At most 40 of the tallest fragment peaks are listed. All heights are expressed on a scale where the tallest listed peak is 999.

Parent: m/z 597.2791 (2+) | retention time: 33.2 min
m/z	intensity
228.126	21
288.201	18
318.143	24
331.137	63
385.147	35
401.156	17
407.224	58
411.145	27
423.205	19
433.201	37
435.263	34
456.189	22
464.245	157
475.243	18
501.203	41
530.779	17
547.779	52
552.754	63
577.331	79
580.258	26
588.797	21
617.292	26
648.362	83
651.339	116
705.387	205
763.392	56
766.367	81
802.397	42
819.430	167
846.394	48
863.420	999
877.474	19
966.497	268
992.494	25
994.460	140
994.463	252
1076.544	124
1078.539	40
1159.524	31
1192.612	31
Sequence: AQMPDSEFIR
Confidence: 0.99
PTMs: none
Molecular formula: C51H80N14O17S
Theoretical neutral mass: 1192.5547 Da
Matched intensity: 47%
Bonds covered: 6 of 9
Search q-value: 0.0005
Measured neutral mass: 1192.544 Da
Specificity: one end was not made by the enzyme
Peak assignments:
863.42: y7
994.46: y8
651.34: y5
766.37: y6
552.75: y9-H2O^2
331.14: b3
846.39: y7-NH3
435.26: y3
423.21: y7-H2O^2
288.20: y2

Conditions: Proteolytic enzyme: trypsin.